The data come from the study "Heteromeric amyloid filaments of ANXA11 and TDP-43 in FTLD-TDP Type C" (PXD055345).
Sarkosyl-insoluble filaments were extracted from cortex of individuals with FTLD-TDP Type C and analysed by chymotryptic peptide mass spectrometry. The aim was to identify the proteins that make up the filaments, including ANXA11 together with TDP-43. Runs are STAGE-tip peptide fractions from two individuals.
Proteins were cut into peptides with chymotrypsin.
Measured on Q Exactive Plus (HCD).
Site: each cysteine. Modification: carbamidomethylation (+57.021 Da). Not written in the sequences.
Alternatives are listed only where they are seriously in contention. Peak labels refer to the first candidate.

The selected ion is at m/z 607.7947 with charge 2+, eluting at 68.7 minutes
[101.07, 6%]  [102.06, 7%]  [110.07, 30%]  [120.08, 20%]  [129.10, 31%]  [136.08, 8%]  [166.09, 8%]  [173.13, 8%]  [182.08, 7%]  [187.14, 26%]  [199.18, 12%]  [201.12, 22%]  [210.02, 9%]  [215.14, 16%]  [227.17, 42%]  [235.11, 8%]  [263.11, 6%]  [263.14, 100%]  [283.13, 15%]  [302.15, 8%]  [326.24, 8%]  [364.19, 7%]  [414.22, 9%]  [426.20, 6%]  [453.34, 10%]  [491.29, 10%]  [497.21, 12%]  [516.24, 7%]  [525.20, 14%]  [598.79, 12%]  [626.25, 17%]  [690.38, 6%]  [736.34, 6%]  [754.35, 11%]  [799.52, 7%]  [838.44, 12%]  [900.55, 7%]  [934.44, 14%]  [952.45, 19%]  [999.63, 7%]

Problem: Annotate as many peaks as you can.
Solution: 101.07 -> Imm-Q | 102.06 -> Imm-E | 110.07 -> Imm-H | 120.08 -> Imm-F | 166.09 -> y1 | 263.14 -> y2 | 364.19 -> y3 | 414.22 -> y7^2 | 426.20 -> b7^2 | 497.21 -> a4 | 516.24 -> b9-H2O^2 | 525.20 -> b4 | 598.79 -> precursor-H2O^2 | 626.25 -> b5 | 690.38 -> y6 | 736.34 -> b6-H2O | 754.35 -> b6 | 934.44 -> b8-H2O | 952.45 -> b8

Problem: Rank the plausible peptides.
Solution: [Gln->pyro-Glu]-QFEHTKPTPF
Posterior probability: 99%

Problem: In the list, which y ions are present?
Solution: y1, y2, y3, y6 and y7.

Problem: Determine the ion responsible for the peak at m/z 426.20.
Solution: The ion at m/z 426.20 is b7^2, corresponding to the first 7 residues (QFEHTKP), charge 2+.

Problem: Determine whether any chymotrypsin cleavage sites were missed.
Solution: The chain stayed uncut after F2, which makes 1.